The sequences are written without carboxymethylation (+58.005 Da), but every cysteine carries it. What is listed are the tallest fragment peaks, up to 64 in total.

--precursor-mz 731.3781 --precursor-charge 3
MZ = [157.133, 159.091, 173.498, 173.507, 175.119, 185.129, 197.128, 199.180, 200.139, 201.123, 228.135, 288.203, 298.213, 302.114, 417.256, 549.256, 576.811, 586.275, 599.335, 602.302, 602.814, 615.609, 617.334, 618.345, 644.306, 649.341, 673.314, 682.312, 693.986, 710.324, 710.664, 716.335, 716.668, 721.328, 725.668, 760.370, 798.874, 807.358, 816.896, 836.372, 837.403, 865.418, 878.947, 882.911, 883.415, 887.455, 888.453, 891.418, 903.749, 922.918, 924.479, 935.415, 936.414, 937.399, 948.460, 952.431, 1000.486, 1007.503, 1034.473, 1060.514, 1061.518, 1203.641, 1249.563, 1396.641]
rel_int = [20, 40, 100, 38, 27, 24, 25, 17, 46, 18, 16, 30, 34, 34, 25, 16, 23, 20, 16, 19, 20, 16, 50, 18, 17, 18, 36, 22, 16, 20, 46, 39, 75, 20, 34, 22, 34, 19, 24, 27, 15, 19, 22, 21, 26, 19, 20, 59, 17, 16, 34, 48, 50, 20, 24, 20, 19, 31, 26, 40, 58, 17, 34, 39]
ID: LALIGQSLFGQEVYSHLCR (firm)
Mods: only the fixed ones; Formula: C98H154N26O29S; Calculated mass: 2191.1096 Da; Backbone bonds with an ion: 10 of 18; Measured neutral mass: 2191.112 Da; Order not fixed by the main ion series: L1-A2, G5-Q6, S7-L8, G10-V13, H16-C18
Peaks accounted for: 157.13 a2, 175.12 y1, 185.13 b2, 298.21 b3, 586.28 y4, 673.31 y5, 798.87 y13^2+, 836.37 y6, 882.91 y15-17^2+, 883.42 y15-17^2+ M+1, 891.42 y15^2+, 1249.56 y10, 1396.64 y11

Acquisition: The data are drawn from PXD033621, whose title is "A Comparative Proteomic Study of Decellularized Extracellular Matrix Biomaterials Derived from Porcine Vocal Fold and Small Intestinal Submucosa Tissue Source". The analysed material came from Sus scrofa. The study compares the proteomes of decellularized extracellular matrix (dECM) biomaterials from two porcine tissue sources. Native vocal fold tissue, vocal fold dECM, and a commercial small intestinal submucosa dECM were each analysed in six runs. Sample details: material: vocal fold; treatment: native (not decellularized). Enzyme used for proteolysis: trypsin. Instrument used: Orbitrap Fusion.